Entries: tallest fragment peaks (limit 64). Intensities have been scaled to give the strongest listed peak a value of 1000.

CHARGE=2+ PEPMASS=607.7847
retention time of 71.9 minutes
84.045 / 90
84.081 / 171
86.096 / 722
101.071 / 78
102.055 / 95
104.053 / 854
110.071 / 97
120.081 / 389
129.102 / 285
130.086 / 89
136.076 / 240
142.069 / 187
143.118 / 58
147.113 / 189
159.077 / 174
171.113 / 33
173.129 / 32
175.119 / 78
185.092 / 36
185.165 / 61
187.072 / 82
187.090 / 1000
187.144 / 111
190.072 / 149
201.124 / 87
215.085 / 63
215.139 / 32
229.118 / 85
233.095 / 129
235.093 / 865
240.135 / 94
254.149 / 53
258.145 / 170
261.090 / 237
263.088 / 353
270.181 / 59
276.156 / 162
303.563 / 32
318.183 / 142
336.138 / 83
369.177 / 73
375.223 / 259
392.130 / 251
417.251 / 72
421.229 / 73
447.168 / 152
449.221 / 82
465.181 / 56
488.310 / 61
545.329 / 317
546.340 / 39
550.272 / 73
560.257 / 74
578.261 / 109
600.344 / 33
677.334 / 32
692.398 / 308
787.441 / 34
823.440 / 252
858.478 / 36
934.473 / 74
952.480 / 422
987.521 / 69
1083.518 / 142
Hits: {"MMEMFGLVEK": "99%"}
Elemental formula: C53H87N11O15S3; Calculated monoisotopic mass: 1213.5545 Da; Mass error: +0.3 ppm; Bond coverage: 9 of 9; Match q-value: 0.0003; Taxon: Homo sapiens; Measured neutral mass: 1213.555 Da; Order not fixed by the main ion series: none
Labelled peaks: 84.045 -> imm E-H2O | 84.081 -> imm K-NH3 | 86.096 -> imm L/I | 102.055 -> imm E | 104.053 -> imm M | 120.081 -> imm F | 129.102 -> y1-H2O | 130.086 -> y1-NH3 | 143.118 -> int GL-CO | 147.113 -> y1 | 171.113 -> int GL | 201.124 -> int VE-CO | 229.118 -> int VE | 233.095 -> int ME-CO | 235.093 -> a2 | 258.145 -> y2-H2O | 261.090 -> int ME | 263.088 -> b2 | 270.181 -> int GLV | 276.156 -> y2 | 318.183 -> int FGL | 336.138 -> int MFG | 375.223 -> y3 | 392.130 -> b3 | 417.251 -> int FGLV | 449.221 -> int MFGL | 465.181 -> int EMFG | 488.310 -> y4 | 545.329 -> y5 | 692.398 -> y6 | 823.440 -> y7 | 934.473 -> y8-H2O | 952.480 -> y8 | 1083.518 -> y9

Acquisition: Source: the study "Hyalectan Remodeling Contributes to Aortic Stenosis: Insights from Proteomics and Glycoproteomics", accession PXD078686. The biological material was derived from Homo sapiens. Experimental condition: material: aortic valve leaflet; extract: 4 M guanidine hydrochloride extract (core matrisome), deglycosylated. Digest: trypsin. Mass spectrometer: Q Exactive HF. Fragmentation method: HCD.